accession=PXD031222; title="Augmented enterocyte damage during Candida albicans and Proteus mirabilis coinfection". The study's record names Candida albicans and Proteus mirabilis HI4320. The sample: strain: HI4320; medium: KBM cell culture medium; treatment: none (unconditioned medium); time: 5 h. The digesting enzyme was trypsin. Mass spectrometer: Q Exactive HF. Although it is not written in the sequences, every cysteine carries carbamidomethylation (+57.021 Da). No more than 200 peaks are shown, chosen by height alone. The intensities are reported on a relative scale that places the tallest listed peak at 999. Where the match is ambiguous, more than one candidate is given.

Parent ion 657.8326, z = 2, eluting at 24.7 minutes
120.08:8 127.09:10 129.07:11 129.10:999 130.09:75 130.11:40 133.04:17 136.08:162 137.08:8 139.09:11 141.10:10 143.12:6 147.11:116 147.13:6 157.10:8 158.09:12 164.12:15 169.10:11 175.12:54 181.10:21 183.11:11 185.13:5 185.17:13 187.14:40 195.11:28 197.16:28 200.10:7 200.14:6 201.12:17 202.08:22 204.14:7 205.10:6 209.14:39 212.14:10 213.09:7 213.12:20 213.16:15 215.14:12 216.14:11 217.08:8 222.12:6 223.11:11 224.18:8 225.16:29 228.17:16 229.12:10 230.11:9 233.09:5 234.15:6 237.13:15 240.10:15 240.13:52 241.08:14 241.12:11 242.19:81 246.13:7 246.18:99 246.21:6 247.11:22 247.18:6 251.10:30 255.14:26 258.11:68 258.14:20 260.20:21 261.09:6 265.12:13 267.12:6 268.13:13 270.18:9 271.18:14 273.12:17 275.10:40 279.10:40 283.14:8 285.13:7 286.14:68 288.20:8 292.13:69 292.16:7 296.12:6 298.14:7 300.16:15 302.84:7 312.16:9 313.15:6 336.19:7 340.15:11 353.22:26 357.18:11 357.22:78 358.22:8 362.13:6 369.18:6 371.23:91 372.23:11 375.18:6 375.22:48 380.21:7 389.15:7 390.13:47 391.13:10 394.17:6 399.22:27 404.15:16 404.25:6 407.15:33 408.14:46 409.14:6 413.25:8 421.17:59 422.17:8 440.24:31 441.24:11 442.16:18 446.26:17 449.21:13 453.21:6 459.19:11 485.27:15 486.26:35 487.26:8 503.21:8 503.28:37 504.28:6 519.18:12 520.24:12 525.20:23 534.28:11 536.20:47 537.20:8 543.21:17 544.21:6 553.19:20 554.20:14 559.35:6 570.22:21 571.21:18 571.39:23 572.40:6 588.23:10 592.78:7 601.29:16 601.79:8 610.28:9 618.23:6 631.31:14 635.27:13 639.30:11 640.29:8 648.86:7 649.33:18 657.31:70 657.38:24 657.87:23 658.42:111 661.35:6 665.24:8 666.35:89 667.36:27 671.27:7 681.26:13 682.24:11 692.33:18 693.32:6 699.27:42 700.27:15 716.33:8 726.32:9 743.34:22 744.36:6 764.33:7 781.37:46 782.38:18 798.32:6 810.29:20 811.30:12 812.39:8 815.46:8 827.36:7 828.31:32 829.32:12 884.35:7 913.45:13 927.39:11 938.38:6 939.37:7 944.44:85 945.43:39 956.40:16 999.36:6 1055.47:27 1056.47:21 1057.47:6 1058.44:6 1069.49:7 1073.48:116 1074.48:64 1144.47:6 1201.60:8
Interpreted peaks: y1-H2O at 129.10 | imm. Y at 136.08 | y8 at 1073.48 | y1 at 147.11 | y2 at 246.18 | b3 at 371.23 | y5 at 666.35 | y7 at 944.44 | b2 at 242.19 | y3-H2O at 357.22 | y1-NH3 at 130.09 | y8 13C at 1074.48 | y3 at 375.22 | int. EYD-H2O at 390.13 | int. DYQE at 536.20 | y6 at 781.37 | int. EYD at 408.14 | y1-H2O 13C at 130.11 | y7 13C at 945.43 | y4 at 503.28 | y4-NH3 at 486.26 | int. DYQ at 407.15 | b2-NH3 at 225.16 | y8-H2O at 1055.47 | b3-H2O at 353.22 | int. YDYQ at 570.22 | y6 13C at 782.38 | int. YDY at 442.16 | y9++ at 601.29 | y2-H2O at 228.17 | y4-H2O at 485.27 | b5-H2O at 631.31 | int. YQEV at 520.24 | b3 13C at 372.23 | int. QEV at 357.18 | int. EYD-H2O 13C at 391.13 | b2-H2O at 224.18 | y3-H2O 13C at 358.22 | int. DYQE 13C at 537.20 | b6 at 812.39 | imm. Y 13C at 137.08 | y9++ 13C at 601.79 | y4-NH3 13C at 487.26 | b8 at 1069.49 | y9-NH3++ at 592.78 | y2 13C at 247.18 | y4 13C at 504.28 | int. EYD 13C at 409.14
Best candidate: LKEYDYQEVK
ID confidence: 0.99
Mods: none; Mass error: +0.2 ppm; Matched intensity: 54%; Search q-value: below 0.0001; Organism: Proteus mirabilis; Order not fixed by the main ion series: none